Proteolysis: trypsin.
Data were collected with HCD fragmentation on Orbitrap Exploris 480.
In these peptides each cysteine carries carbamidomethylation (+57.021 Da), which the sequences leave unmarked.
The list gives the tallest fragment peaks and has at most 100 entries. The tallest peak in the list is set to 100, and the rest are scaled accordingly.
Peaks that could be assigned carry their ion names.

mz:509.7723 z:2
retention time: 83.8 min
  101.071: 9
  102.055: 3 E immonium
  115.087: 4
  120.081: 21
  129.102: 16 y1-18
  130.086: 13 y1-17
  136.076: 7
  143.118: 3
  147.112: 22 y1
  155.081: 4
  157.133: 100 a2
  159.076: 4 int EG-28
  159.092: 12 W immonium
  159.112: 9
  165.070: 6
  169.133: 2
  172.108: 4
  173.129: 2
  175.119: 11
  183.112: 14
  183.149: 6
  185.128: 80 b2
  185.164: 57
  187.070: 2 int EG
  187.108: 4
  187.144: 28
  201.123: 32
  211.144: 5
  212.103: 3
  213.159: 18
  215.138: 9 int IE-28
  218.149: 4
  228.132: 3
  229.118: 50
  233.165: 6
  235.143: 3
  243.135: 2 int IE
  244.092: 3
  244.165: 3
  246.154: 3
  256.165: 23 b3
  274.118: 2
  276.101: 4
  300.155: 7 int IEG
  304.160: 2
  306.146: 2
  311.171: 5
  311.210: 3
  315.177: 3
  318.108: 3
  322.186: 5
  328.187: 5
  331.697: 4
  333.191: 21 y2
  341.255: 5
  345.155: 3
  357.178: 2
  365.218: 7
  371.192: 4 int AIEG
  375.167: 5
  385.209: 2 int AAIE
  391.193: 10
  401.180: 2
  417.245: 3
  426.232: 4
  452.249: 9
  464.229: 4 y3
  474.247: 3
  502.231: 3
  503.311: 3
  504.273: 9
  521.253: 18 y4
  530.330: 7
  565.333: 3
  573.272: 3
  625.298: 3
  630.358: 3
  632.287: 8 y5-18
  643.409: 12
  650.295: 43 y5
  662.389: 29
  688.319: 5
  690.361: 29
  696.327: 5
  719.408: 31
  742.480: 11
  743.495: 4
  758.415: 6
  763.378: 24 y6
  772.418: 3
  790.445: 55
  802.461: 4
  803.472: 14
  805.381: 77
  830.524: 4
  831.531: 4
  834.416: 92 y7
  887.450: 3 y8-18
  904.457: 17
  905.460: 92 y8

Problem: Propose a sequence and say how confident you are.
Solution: LAAIEGMWK (99%)
Likely co-fragmented peptide: IVDWLSER, 2+, precursor 509.27. Ions: y1 at 175.119, b2 at 213.159, y2 at 304.160, b3 at 328.187, y3 at 391.193, y4 at 504.273, y6 at 805.381, y7 at 904.457